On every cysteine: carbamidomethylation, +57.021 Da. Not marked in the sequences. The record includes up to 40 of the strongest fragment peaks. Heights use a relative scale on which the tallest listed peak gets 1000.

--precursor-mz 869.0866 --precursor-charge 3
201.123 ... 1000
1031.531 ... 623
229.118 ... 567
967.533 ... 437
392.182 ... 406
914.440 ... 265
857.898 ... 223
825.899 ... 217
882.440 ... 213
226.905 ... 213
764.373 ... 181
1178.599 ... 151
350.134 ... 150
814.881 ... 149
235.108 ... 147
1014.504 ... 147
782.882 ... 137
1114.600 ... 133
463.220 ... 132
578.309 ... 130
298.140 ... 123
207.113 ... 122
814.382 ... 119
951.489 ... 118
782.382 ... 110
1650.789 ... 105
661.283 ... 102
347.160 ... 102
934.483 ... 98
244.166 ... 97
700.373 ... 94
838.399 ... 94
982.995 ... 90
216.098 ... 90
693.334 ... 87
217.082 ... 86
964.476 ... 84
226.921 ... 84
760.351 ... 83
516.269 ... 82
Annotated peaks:
201.123	a2
207.113	int(YA-28)
216.098	int(NT)
229.118	b2
235.108	int(YA)
392.182	b3
463.220	b4
516.269	y9^2
578.309	y4
661.283	b6-17
693.334	y5
700.373	y6-64
760.351	b7-17
764.373	y6
782.382	y15-64^2
782.882	y15-64^2 iso1
814.382	y15^2
814.881	y15^2 iso1
825.899	y16-64^2
857.898	y16^2
882.440	y17-64^2
914.440	y17^2
934.483	y8
967.533	y9-64
1014.504	y19^2
1031.531	y9
1650.789	y16-64
Candidates, best first:
1. DLYANTVLSGGSTMYPGIADRM(+15.99)QK picked at isotope +1 85%
2. another sequence or form 15%
Theoretical neutral mass: 2603.2360 Da
Intensity explained: 80%
Residues the ladder does not order: D1-L2, T6-V7, G10-Y15, G17-I18, R21-K24

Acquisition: Protease: trypsin. Instrument: Orbitrap Exploris 480; fragmentation: HCD.